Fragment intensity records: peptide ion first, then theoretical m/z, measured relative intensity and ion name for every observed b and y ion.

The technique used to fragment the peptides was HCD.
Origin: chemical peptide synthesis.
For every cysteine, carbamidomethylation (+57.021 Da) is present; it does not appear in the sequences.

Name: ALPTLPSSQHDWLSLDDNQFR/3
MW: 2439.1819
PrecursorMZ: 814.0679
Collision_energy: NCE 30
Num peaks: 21
175.119 7 y1
185.128 8 b2
322.187 4 y2
383.229 5 b4
496.313 1 b5
564.289 19 y4
679.316 16 y5
773.358 8 y12^2+
794.343 20 y6
880.903 3 y14^2+
907.427 14 y7
924.419 8 y15^2+
972.945 100 y16^2+
994.459 47 y8
1029.487 21 y17^2+
1080.011 11 y18^2+
1107.543 19 y9
1128.538 19 y19^2+
1293.622 17 y10
1408.649 11 y11
1545.708 7 y12

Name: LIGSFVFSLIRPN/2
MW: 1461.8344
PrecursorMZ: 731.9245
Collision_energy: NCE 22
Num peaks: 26
133.061 1 y1
227.175 68 b2
230.114 94 y2
284.197 19 b3
371.229 23 b4
386.215 84 y3
473.279 3 y8^2+
499.299 48 y4
518.297 20 b5
546.814 1 y9^2+
612.383 26 y5
617.366 67 b6
618.840 5 y11^2+
665.898 2 b12^2+
675.382 9 y12^2+
699.415 62 y6
764.434 11 b7
846.483 100 y7
851.466 8 b8
945.552 47 y8
964.550 9 b9
1077.634 8 b10
1092.620 24 y9
1179.652 8 y10
1233.735 30 b11
1236.674 61 y11

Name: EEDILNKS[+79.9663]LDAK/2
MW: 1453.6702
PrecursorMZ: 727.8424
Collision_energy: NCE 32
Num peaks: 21
147.113 38 y1
218.150 100 y2
259.092 11 b2
333.177 17 y3
374.119 56 b3
428.202 4 y7^2+
446.261 16 y4
484.744 4 y8^2+
487.203 25 b4
541.286 6 y9^2+
598.800 10 y10^2+
600.288 10 b5
613.259 5 y5
663.321 9 y11^2+
714.330 4 b6
842.425 9 b7
855.397 13 y7
968.481 19 y8
1081.565 6 y9
1196.592 4 y10
1237.535 4 b10

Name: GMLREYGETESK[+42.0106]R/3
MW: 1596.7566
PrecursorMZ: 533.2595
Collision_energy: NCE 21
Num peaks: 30
175.119 6 y1
189.069 15 b2
216.632 4 y3^2+
281.153 8 y4^2+
302.153 3 b3
331.677 86 y5^2+
345.224 8 y2
375.684 8 b6^2+
396.198 5 y6^2+
404.195 6 b7^2+
424.709 7 y7^2+
432.257 92 y3
458.254 7 b4
468.716 51 b8^2+
506.241 5 y8^2+
519.240 47 b9^2+
561.299 89 y4
583.761 15 b10^2+
587.297 9 b5
627.277 4 b11^2+
648.813 22 y10^2+
662.347 100 y5
705.355 96 y11^2+
750.360 25 b6
791.389 9 y6
807.382 26 b7
848.411 15 y7
936.424 75 b8
1037.472 12 b9
1166.515 1 b10

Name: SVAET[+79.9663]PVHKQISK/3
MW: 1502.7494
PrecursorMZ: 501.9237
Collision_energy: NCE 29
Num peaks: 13
147.113 10 y1
187.108 41 b2
234.145 18 y2
258.145 3 b3
347.229 5 y3
370.724 6 y6^2+
468.785 37 y8^2+
475.287 8 y4
559.292 6 y9^2+
603.382 9 y5
659.332 100 y11^2+
740.441 20 y6
936.562 24 y8

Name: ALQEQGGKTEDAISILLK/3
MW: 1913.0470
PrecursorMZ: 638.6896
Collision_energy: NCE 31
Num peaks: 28
147.113 34 y1
185.128 80 b2
260.197 42 y2
313.187 35 b3
343.744 3 y6^2+
373.281 37 y3
442.230 16 b4
486.365 13 y4
551.821 3 y10^2+
570.288 6 b5
573.397 62 y5
579.275 6 b11^2+
614.794 3 b12^2+
615.869 8 y11^2+
644.380 10 y12^2+
672.890 82 y13^2+
686.481 37 y6
736.920 41 y14^2+
757.518 27 y7
801.441 100 y15^2+
865.470 77 y16^2+
872.545 43 y8
913.474 4 b9
922.012 3 y17^2+
1001.588 22 y9
1102.635 29 y10
1228.580 3 b12
1344.773 8 y13

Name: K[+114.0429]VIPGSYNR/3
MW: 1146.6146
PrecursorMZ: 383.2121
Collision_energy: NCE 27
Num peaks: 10
175.119 15 y1
289.162 9 y2
342.214 38 b2
347.169 76 y6^2+
452.225 13 y3
455.298 31 b3
539.257 17 y4
596.279 54 y5
609.372 3 b5
693.331 100 y6

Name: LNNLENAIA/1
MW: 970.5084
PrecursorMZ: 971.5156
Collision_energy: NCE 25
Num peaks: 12
203.139 1 y2
228.134 11 b2
342.177 30 b3
388.219 1 y4
455.261 23 b4
517.262 5 y5
584.304 30 b5
630.346 3 y6
698.347 14 b6
744.389 2 y7
769.384 100 b7
882.468 57 b8

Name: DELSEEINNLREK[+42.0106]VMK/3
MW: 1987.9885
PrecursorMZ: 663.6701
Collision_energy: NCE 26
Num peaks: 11
147.113 2 y1
245.077 43 b2
278.153 2 y2
358.161 8 b3
445.193 2 b4
587.324 5 y9^2+
643.866 10 y10^2+
708.387 17 y11^2+
772.909 31 y12^2+
816.425 100 y13^2+
872.967 49 y14^2+

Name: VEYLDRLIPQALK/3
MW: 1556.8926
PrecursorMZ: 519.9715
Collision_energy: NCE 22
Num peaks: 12
229.118 23 b2
278.676 3 y5^2+
392.182 2 b3
445.243 4 b7^2+
501.785 4 b8^2+
527.324 3 y9^2+
556.345 18 y5
583.866 8 y10^2+
665.398 100 y11^2+
729.919 29 y12^2+
889.478 5 b7
1002.562 1 b8

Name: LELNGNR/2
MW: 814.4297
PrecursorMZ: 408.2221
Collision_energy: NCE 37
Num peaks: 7
175.119 27 y1
243.134 37 b2
289.162 3 y2
346.183 22 y3
460.226 51 y4
573.310 100 y5
702.353 35 y6